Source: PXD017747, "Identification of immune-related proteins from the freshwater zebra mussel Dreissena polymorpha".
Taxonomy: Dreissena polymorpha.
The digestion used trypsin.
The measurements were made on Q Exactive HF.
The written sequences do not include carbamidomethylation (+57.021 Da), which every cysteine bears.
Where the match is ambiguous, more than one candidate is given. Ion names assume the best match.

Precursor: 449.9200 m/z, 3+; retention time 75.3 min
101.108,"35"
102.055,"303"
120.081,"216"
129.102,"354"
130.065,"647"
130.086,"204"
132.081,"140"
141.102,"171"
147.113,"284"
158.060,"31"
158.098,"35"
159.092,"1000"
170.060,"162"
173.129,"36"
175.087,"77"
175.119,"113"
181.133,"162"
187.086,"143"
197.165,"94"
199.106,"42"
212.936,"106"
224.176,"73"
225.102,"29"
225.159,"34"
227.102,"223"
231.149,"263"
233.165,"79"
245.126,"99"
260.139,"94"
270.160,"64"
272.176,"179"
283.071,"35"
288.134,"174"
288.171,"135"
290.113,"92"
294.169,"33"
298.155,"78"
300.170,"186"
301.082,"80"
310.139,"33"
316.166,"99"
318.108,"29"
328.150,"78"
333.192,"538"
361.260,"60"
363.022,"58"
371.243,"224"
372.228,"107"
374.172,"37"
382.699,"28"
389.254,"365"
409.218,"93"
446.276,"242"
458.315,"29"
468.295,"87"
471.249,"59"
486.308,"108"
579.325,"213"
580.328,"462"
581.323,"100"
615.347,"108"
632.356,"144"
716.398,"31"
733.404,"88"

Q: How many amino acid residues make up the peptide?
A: A total of 10 residues.

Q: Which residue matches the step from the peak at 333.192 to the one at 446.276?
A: The two peaks differ by 113.084; this matches leucine or isoleucine (L/I), residue mass 113.084.

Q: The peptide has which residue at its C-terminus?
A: K (lysine).

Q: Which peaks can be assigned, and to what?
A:
147.113  y1 +K
333.192  y2 +W
446.276  y3 +L
632.356  y4 +W
733.404  y5 +T
389.254  b3 +KLF
486.308  b4 +P
615.347  b5 +E
716.398  b6 +T
129.102  y1-H2O
130.086  y1-NH3
316.166  y2-NH3
471.249  y7-H2O++
224.176  b2-H2O
225.159  b2-NH3
371.243  b3-H2O
372.228  b3-NH3
468.295  b4-H2O
101.108  a1
361.260  a3
458.315  a4
199.106  PE-CO internal
227.102  PE internal
245.126  FP internal
260.139  TW-CO internal
272.176  WL-CO internal
288.134  TW internal
300.170  WL internal
310.139  PET-H2O internal
328.150  PET internal
374.172  FPE internal
102.055  imm. E
120.081  imm. F
159.092  imm. W

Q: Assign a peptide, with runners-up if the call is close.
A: KLFPETWLWK
ID confidence: secure
Could also be: none

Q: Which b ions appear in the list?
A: b3, b4, b5 and b6.

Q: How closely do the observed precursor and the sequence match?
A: Error in ppm: -0.4 (calculated m/z 449.9202).